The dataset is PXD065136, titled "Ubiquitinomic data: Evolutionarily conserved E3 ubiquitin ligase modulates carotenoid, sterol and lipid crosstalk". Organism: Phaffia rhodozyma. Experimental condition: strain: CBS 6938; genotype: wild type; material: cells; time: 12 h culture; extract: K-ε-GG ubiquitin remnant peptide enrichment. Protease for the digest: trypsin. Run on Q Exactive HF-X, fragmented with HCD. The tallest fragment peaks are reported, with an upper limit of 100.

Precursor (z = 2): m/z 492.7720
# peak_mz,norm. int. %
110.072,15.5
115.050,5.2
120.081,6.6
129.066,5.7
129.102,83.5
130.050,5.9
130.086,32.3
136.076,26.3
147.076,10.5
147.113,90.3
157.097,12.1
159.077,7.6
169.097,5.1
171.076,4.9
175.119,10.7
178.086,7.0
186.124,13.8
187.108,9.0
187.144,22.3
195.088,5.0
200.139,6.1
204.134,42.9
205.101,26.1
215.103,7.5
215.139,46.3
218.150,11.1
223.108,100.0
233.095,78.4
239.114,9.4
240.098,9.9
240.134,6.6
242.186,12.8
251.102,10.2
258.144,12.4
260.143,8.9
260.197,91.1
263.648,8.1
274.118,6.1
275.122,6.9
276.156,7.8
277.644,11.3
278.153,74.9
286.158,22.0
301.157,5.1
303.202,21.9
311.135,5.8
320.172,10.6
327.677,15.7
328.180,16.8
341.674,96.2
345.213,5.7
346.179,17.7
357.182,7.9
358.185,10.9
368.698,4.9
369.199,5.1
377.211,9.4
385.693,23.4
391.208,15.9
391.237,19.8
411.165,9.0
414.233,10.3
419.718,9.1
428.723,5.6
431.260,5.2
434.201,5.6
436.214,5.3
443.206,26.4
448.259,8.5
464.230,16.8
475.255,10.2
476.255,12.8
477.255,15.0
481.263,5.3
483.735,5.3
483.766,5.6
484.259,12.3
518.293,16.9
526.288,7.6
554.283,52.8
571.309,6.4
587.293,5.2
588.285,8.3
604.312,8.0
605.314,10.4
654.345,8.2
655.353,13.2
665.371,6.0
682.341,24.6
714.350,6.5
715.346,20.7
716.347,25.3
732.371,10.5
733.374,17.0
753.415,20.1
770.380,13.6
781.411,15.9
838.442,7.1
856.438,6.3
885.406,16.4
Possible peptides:
1. RYPHQVGK | confident
Calculated mass: 983.5301 Da
Share of listed intensity explained: 36%
Backbone bonds with an ion: 5 of 7
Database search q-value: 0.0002
From protein: Acetyl-CoA hydrolase (A0A0F7SFX9)
Organism: Phaffia rhodozyma
Order taken from the database: R1-Y2, P3-H4
Fragment ions:
y_1	147.113
y_2	204.134
y_3	303.202
y_4	431.260
y_6	665.371
b_2	320.172
b_4	554.283
b_4++	277.644
b_5	682.341
b_5++	341.674
b_6	781.411
b_6++	391.208
b_7++	419.718
y_1-H2O	129.102
y_1-NH3	130.086
y_2-H2O	186.124
y_2-NH3	187.108
y_4-NH3	414.233
a_4	526.288
a_5	654.345
a_6	753.415
p-H2O++	483.766
p-NH3++	484.259
Imm-H	110.072
Imm-Y	136.076